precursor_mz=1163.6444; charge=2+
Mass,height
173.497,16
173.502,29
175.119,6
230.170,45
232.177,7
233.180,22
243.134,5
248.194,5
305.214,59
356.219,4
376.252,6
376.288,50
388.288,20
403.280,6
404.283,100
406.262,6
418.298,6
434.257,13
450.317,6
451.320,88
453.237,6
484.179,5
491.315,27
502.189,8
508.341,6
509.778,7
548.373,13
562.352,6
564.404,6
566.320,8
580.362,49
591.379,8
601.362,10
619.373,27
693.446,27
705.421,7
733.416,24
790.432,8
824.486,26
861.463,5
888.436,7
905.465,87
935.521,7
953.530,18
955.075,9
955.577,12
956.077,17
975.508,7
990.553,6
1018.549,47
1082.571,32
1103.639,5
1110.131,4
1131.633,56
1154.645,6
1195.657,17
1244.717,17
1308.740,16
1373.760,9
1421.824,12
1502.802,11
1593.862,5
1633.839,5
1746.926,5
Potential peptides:
* (tmtpro)-VSQNGDILIEEMIEK(tmtpro), secure
Mods: a TMTpro tag on the N-terminus and a TMTpro tag on K15
Chemical formula: C89[13C]14H174N20[15N]4O33S
Monoisotopic mass: 2325.2747 Da
Precursor error: -0.2 ppm
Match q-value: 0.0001
From protein: Spectrin repeat containing nuclear envelope protein 1 (Syne1, A0ABK0LEP2)
Position in protein: 7806-7820
Peak labels: int. IE (243.134), intact tag (305.214), int. LIE (356.219), a1+ (376.288), b1+ (404.283), y1+ (451.320), b2+ (491.315), y2-H2O+ (562.352), y2+ (580.362), a3+ (591.379), b3-H2O+ (601.362), b3+ (619.373), y3+ (693.446), a4+ (705.421), b4+ (733.416), b5+ (790.432), y4+ (824.486), b6-NH3+ (888.436), b6+ (905.465), y5-H2O+ (935.521), y5+ (953.530), a7+ (990.553), b7+ (1018.549), y6+ (1082.571), a8+ (1103.639), b8+ (1131.633), p-H2O++ (1154.645), y7+ (1195.657), b9+ (1244.717), y8+ (1308.740), b10+ (1373.760), y9+ (1421.824), b11+ (1502.802), y11+ (1593.862), b12+ (1633.839), b13+ (1746.926)

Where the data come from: The analysed material came from Rattus norvegicus. Conditions of this sample: material: whole brain. The enzyme used for digestion was trypsin. The fragmentation method was HCD, and the measurements were made on Orbitrap Fusion.